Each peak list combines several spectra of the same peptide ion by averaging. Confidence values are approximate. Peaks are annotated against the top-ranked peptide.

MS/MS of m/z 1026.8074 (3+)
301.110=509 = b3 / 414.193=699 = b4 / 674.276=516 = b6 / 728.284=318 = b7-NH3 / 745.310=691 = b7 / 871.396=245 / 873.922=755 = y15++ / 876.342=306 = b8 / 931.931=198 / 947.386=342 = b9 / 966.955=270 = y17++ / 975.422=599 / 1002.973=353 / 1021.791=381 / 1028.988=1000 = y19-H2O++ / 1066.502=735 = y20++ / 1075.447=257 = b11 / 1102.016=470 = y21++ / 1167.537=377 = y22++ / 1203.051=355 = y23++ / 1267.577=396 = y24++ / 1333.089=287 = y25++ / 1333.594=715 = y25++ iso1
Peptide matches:
1. NDALMEAMAGAAADPHRPDAMQQPELEAK 90%
Theoretical neutral mass: 3077.4005 Da | Matched intensity: 84% | Backbone bonds with an ion: 10 of 28 | Stretches of unproven order: N1-A3, G10-A11, A13-D14, P15-K29

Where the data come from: The sample originates from Zea mays. Fragmentation was carried out by CID.